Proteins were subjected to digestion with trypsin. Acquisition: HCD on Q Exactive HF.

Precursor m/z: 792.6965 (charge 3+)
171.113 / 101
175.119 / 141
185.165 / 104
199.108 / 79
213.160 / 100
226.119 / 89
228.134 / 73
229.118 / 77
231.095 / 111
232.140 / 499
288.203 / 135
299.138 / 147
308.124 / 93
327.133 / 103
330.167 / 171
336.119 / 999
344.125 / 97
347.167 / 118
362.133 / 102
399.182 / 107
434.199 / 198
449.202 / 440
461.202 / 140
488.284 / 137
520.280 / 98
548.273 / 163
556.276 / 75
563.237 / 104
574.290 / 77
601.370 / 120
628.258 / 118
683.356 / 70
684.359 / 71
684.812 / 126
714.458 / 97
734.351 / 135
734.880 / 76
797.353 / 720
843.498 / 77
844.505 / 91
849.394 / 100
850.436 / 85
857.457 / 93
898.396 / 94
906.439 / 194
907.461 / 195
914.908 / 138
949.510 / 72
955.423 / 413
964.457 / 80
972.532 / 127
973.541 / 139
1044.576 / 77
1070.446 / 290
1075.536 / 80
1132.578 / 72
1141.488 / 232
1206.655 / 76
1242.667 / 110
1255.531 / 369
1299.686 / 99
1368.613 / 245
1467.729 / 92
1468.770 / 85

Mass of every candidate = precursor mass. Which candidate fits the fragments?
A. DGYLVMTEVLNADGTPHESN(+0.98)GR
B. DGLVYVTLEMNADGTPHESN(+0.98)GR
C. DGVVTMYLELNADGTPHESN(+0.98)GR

(A)
b and y ions matched: 21 for A, 15 for B and 15 for C.

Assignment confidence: 0.99
Ions assigned:
171.113 int. TP-CO
175.119 y1
185.165 int. LV-CO
199.108 int. TP
213.160 int. LV
228.134 int. LN
229.118 int. EV
231.095 int. TE
232.140 y2
308.124 a3
330.167 int. TEV
336.119 b3
347.167 y3
399.182 y7 2+
434.199 y4
449.202 b4
520.280 a5
548.273 b5
563.237 y5
684.812 y13 2+
734.351 y14 2+
797.353 y7
849.394 y16 2+
898.396 y8
914.908 y17 2+
955.423 y9
964.457 y18 2+
1070.446 y10
1141.488 y11
1255.531 y12
1368.613 y13